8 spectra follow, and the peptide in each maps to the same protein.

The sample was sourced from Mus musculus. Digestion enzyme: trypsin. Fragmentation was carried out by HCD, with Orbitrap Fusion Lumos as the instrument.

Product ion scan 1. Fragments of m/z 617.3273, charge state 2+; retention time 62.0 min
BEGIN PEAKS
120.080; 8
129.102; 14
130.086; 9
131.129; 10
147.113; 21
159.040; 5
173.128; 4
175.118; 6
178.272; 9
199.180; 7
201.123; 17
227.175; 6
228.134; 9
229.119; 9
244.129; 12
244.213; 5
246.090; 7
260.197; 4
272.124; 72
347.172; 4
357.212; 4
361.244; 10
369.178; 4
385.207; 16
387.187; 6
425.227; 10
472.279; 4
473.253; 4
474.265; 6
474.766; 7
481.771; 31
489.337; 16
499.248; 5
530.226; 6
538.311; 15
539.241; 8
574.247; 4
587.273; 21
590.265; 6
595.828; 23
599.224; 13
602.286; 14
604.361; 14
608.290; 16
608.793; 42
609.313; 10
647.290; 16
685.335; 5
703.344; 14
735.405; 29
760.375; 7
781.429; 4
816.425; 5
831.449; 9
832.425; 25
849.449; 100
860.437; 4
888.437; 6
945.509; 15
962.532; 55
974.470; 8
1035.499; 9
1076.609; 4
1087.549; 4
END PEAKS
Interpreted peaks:
147.113  y1 +K
260.197  y2 +L
361.244  y3 +T
489.337  y4 +K
604.361  y5 +D
735.405  y6 +M
849.449  y7 +N
425.227  y7++
962.532  y8 +L
481.771  y8++
538.311  y9++ +I
159.040  b1 +(carb)-D
272.124  b2 +I
385.207  b3 +L
499.248  b4 +N
974.470  b8
1087.549  b9 +L
129.102  y1-H2O
130.086  y1-NH3
832.425  y7-NH3
945.509  y8-NH3
473.253  y8-NH3++
244.129  a2
357.212  a3
199.180  internal-IL-CO
227.175  internal-IL
228.134  internal-LN
246.090  internal-NM
Putative peptide: (carb)-DILNMDKTLK [very likely]

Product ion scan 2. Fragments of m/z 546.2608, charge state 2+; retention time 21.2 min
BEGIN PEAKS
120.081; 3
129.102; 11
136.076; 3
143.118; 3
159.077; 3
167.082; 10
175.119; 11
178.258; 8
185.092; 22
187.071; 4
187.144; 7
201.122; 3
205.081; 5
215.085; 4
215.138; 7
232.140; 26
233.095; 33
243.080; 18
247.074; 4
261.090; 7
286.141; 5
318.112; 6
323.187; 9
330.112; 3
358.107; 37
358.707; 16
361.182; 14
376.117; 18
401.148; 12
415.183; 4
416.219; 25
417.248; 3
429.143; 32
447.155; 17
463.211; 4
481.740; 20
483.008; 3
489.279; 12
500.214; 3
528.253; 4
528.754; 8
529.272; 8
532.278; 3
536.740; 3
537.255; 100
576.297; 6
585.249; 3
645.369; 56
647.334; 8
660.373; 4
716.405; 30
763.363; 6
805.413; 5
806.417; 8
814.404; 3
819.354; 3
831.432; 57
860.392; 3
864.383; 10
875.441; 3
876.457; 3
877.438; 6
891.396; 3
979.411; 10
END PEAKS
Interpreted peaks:
175.119  y1 +R
232.140  y2 +G
361.182  y3 +E
489.279  y4 +K
645.369  y6 +VG
323.187  y6++
716.405  y7 +A
358.707  y7++
831.432  y8 +D
416.219  y8++
481.740  y9++ +M
261.090  b2 +EM
376.117  b3 +D
447.155  b4 +A
529.272  y5-NH3
814.404  y8-NH3
243.080  b2-H2O
358.107  b3-H2O
429.143  b4-H2O
233.095  a2
537.255  prec-H2O++
159.077  internal-DA-CO
187.071  internal-DA
247.074  internal-MD
286.141  internal-DAV
318.112  internal-MDA
Putative peptide: EMDAVGKEGR [near certain]

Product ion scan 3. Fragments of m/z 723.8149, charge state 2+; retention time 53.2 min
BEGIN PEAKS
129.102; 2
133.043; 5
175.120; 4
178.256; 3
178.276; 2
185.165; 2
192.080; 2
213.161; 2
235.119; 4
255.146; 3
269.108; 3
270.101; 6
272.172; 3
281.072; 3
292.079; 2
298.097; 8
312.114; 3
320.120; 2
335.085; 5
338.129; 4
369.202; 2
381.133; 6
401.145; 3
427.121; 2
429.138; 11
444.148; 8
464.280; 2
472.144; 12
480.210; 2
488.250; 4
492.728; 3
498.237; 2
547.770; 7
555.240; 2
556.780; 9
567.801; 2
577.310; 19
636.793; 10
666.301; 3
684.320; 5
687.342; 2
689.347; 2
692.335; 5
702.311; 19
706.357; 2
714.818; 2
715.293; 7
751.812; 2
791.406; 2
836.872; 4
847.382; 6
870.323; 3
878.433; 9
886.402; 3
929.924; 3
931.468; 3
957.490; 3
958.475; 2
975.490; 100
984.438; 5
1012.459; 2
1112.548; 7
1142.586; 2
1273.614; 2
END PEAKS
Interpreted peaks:
175.120  y1 +R
272.172  y2 +P
577.310  y5 +GFT
692.335  y6 +D
791.406  y7 +V
878.433  y8 +S
975.490  y9 +P
488.250  y9++
1112.548  y10 +H
556.780  y10++
636.793  y11++ +C(cam)
335.085  b2 +(carb)-MC(cam)
472.144  b3 +H
870.323  b7
255.146  y2-NH3
547.770  y10-H2O++
444.148  a3
714.818  prec-H2O++
235.119  internal-HP
270.101  internal-C(cam)H-CO
298.097  internal-C(cam)H
133.043  C(cam) immonium
Putative peptide: (carb)-MC(cam)HPSVDGFTPR [very likely]

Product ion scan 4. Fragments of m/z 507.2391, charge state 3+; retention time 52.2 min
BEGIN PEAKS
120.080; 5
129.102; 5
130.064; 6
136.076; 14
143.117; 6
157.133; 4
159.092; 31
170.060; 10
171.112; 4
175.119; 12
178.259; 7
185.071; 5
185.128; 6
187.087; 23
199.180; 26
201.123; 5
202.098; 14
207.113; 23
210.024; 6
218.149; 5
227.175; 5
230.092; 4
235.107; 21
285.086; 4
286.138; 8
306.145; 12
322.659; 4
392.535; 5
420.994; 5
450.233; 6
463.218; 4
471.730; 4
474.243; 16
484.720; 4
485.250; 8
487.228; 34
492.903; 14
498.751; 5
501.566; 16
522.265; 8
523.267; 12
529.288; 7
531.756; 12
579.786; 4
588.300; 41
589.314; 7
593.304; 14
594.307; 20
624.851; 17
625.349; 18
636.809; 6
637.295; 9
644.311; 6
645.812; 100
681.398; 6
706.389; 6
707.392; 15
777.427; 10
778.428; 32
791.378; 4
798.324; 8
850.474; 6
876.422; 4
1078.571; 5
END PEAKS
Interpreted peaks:
175.119  y1 +R
450.233  y4 +TSS
644.311  y6 +HG
322.659  y6++
791.378  y7 +F
474.243  y8++ +R
531.756  y9++ +D
588.300  y10++ +L
392.535  y10+++
645.812  y11++ +D
230.092  b1 +(carb)-W
579.786  y10-NH3++
636.809  y11-H2O++
637.295  y11-NH3++
202.098  a1
501.566  prec-NH3+++
120.080  F immonium
159.092  W immonium
Putative peptide: (carb)-WDLDRFHGTSSR [very likely]

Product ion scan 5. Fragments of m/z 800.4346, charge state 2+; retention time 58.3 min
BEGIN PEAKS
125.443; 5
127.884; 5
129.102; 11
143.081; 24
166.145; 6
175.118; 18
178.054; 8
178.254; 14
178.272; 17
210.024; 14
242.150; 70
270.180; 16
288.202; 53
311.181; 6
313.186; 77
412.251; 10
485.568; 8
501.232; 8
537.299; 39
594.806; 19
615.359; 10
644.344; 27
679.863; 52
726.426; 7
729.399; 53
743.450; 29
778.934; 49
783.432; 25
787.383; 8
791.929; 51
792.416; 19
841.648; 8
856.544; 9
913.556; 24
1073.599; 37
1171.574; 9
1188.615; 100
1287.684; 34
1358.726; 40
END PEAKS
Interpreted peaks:
175.118  y1 +R
288.202  y2 +I
615.359  y5 +NNV
743.450  y6 +K
856.544  y7 +I
913.556  y8 +G
1073.599  y9 +C(cam)
537.299  y9++
1188.615  y10 +D
594.806  y10++
1287.684  y11 +V
644.344  y11++
1358.726  y12 +A
679.863  y12++
729.399  y13++ +V
143.081  b1 +(carb)-V
242.150  b2 +V
313.186  b3 +A
412.251  b4 +V
726.426  y6-NH3
1171.574  y10-NH3
791.929  prec-NH3++
270.180  internal-VAV
Putative peptide: (carb)-VVAVDC(cam)GIKNNVIR [very likely]

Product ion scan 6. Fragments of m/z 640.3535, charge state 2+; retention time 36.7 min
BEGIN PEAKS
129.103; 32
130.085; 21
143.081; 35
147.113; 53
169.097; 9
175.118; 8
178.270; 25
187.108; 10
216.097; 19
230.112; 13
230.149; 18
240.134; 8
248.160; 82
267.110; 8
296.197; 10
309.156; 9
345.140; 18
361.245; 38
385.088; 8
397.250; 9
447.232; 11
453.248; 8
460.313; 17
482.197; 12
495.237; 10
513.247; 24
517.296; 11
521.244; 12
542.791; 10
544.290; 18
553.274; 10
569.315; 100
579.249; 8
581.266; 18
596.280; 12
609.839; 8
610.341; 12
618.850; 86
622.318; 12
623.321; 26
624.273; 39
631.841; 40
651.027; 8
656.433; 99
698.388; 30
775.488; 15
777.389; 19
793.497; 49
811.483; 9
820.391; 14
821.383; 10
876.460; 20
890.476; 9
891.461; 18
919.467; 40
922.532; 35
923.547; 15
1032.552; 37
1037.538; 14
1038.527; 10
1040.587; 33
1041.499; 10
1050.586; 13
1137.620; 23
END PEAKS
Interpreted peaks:
147.113  y1 +K
248.160  y2 +T
361.245  y3 +L
460.313  y4 +V
656.433  y6 +PV
793.497  y7 +H
397.250  y7++
922.532  y8 +E
1050.586  y9 +Q
1137.620  y10 +S
569.315  y10++
143.081  b1 +(carb)-V
230.112  b2 +S
624.273  b5 +QEH
820.391  b7 +PV
919.467  b8 +V
1032.552  b9 +L
129.103  y1-H2O
130.085  y1-NH3
230.149  y2-H2O
775.488  y7-H2O
596.280  a5
891.461  a8
631.841  prec-NH3++
216.097  internal-SQ
267.110  internal-EH
296.197  internal-PVV
345.140  internal-SQE
482.197  internal-SQEH
Putative peptide: (carb)-VSQEHPVVLTK [very likely]

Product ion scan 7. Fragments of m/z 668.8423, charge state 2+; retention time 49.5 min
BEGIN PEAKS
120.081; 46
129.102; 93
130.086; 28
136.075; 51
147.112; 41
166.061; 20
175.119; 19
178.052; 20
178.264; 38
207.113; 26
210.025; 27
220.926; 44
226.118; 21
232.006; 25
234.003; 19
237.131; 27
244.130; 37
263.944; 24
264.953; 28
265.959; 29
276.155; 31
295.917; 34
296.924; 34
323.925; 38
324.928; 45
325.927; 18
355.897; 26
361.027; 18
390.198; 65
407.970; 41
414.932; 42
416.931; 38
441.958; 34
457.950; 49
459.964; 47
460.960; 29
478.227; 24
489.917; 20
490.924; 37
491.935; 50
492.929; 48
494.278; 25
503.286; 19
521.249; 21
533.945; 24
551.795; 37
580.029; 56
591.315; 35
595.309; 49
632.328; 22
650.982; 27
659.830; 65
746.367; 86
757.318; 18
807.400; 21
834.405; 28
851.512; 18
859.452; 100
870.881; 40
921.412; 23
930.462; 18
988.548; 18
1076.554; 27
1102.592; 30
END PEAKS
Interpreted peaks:
147.112  y1 +K
276.155  y2 +E
390.198  y3 +N
503.286  y4 +I
632.328  y5 +E
746.367  y6 +N
859.452  y7 +L
494.278  y8++ +K
1102.592  y9 +D
551.795  y9++
595.309  y10++ +S
478.227  b4
591.315  b5 +L
834.405  b7 +NE
129.102  y1-H2O
130.086  y1-NH3
930.462  b8-NH3
207.113  a2
659.830  prec-H2O++
120.081  F immonium
Putative peptide: FSDKLNEINEK [near certain]

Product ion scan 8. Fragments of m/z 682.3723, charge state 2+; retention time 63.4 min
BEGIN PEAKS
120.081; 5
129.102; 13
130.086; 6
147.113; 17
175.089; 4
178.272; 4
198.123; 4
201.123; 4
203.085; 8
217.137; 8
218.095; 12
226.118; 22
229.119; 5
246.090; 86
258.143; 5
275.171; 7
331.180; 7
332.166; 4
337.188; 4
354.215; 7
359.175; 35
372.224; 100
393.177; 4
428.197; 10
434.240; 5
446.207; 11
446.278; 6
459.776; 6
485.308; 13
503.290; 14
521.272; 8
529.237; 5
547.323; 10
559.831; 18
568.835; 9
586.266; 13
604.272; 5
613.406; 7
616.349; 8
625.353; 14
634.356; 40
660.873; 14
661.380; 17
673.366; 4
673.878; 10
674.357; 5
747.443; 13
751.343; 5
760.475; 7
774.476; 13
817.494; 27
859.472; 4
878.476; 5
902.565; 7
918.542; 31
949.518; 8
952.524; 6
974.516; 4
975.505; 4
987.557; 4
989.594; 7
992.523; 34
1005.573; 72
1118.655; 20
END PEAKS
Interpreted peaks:
147.113  y1 +K
275.171  y2 +Q
372.224  y3 +P
485.308  y4 +I
613.406  y5 +K
760.475  y6 +F
817.494  y7 +G
918.542  y8 +T
459.776  y8++
1005.573  y9 +S
503.290  y9++
1118.655  y10 +L
559.831  y10++
625.353  y11++ +M
246.090  b2 +(carb)-AM
359.175  b3 +L
446.207  b4 +S
604.272  b6 +TG
751.343  b7 +F
992.523  b9 +KI
129.102  y1-H2O
130.086  y1-NH3
258.143  y2-NH3
354.215  y3-H2O
987.557  y9-H2O
616.349  y11-H2O++
428.197  b4-H2O
586.266  b6-H2O
974.516  b9-H2O
975.505  b9-NH3
218.095  a2
331.180  a3
673.366  prec-H2O++
198.123  internal-PQ-CO
201.123  internal-LS
226.118  internal-PQ
332.166  internal-MLS
393.177  internal-STGF
434.240  internal-TGFK
446.278  internal-GFKI
120.081  F immonium
Putative peptide: (carb)-AMLSTGFKIPQK [very likely]

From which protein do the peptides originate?
Carbamoyl-phosphate synthase [ammonia], mitochondrial (Cps1, Q8C196).

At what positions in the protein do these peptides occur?
VVAVDCGIKNNVIR (220-233), FSDKLNEINEK (550-560), WDLDRFHGTSSR (776-787), MCHPSVDGFTPR (815-826), DILNMDKTLK (883-892), VSQEHPVVLTK (1158-1168), EMDAVGKEGR (1177-1186), AMLSTGFKIPQK (1349-1360).

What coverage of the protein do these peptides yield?
Covered residues: 92/1500 (6%).